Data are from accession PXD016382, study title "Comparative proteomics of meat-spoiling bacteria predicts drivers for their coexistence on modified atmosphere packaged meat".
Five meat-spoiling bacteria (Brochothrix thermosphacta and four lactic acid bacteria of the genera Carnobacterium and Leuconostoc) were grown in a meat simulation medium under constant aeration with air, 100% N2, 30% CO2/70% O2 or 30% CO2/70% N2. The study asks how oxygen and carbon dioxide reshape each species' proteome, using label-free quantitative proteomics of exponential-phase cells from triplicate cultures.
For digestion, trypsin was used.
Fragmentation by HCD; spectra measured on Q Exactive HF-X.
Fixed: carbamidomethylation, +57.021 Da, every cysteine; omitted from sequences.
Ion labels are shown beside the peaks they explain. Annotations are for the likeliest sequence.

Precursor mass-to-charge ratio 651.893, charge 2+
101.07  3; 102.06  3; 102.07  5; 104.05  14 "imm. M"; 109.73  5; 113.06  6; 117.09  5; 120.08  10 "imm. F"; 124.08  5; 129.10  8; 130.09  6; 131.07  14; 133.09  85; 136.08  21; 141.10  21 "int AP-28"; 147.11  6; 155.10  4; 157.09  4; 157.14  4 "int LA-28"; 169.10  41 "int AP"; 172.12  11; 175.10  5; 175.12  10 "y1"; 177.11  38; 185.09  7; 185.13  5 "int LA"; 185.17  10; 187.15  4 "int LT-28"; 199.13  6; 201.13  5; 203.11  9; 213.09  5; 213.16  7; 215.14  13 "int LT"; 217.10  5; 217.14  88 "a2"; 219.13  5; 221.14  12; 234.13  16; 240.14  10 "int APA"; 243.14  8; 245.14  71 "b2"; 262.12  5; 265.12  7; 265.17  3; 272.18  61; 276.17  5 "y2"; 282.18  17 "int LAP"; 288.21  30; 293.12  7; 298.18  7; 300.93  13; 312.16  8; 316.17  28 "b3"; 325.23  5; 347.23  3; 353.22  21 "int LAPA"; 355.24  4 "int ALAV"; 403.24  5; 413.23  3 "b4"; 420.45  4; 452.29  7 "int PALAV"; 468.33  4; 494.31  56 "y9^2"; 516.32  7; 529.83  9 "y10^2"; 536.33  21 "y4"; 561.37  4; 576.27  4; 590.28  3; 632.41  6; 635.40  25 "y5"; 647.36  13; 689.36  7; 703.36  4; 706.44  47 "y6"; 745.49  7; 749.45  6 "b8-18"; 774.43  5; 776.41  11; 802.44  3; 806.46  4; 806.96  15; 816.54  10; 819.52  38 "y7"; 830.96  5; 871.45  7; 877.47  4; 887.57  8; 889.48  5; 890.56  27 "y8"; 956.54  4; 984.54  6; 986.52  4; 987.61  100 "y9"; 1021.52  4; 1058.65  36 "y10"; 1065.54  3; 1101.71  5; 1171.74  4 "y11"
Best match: MLAPALAVFLTR
Est. probability: 99%
Alternative assignments: none close
Theoretical neutral mass: 1301.7530 Da
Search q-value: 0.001
Termini: one end was not made by the enzyme